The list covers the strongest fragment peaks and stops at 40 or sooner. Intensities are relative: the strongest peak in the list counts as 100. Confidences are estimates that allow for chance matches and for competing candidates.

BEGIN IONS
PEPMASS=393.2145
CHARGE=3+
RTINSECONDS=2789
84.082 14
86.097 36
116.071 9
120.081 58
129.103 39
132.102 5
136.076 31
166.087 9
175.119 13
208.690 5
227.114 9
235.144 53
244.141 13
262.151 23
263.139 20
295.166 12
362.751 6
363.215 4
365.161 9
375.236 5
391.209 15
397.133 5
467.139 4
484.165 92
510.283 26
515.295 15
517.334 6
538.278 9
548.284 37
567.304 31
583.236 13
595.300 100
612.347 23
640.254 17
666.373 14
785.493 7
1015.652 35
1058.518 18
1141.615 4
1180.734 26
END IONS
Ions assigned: 175.12 -> y1; 262.15 -> y2; 375.24 -> y3; 548.28 -> b4; 244.14 -> y2-H2O; 515.30 -> y5-H2O; 612.35 -> y6-H2O; 86.10 -> imm. L/I; 136.08 -> imm. Y
Candidate: YRLDPGTISR
Est. probability: 0.90
PTMs: none
Molecular formula: C51H84N16O16
Theoretical neutral mass: 1176.6251 Da
Precursor mass error: -2.9 ppm
Bonds covered: 4 of 9
From protein: Prolyl 4-hydroxylase subunit alpha-2 (P4HA2, O15460)
Species: Homo sapiens
Precursor neutral mass: 1176.622 Da
Order not fixed by the main ion series: Y1-D4, P5-T7

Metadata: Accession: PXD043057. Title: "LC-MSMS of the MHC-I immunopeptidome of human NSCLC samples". This sample is of Homo sapiens origin. Recorded for this sample: material: lung tumor tissue; clinical group: non-small cell lung carcinoma; extract: MHC class I immunoprecipitation (W6/32), eluted peptides. Note that the peptides were measured with no protease digestion. Instrument for these spectra: orbitrap.